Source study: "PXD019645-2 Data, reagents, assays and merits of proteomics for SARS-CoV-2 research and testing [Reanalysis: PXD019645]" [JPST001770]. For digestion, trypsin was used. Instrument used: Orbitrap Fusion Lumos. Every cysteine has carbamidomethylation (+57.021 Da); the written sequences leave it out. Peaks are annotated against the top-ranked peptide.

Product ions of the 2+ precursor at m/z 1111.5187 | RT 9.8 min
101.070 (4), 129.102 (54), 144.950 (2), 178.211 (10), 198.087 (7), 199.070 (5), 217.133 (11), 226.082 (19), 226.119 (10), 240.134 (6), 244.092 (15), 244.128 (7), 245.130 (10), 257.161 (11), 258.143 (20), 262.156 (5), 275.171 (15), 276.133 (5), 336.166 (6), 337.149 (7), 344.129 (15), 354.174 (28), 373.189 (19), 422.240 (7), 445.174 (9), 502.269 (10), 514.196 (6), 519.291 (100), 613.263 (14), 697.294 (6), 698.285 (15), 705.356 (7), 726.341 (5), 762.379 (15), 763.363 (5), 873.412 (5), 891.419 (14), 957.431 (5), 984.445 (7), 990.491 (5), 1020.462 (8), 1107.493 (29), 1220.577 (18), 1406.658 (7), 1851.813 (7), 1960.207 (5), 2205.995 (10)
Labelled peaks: 275.171 y2 +QK, 422.240 y3 +F, 519.291 y4 +P, 705.356 y6 +GE, 762.379 y7 +G, 891.419 y8 +E, 1020.462 y9 +E, 1107.493 y10 +S, 1220.577 y11 +L, 244.092 b2 +QD, 129.102 y1-H2O, 257.161 y2-H2O, 258.143 y2-NH3, 502.269 y4-NH3, 873.412 y8-H2O, 226.082 b2-H2O, 354.174 b3-H2O, 697.294 b6-H2O, 698.285 b6-NH3, 984.445 b9-H2O, 101.070 a1, 217.133 int PF-CO, 244.128 int DK, 245.130 int PF, 276.133 int FQ, 344.129 int PMD, 373.189 int PFQ, 445.174 int PMDT
Ranking:
  QDKPMDTSVLSEEGGEPFQK, probability 99%
PTMs: none; Monoisotopic mass: 2221.0209 Da; Explained intensity: 79%; Bond coverage: 10 of 19; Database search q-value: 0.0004; Measured neutral mass: 2221.023 Da; Order taken from the database: Q1-D2, K3-V9, G15-E16, Q19-K20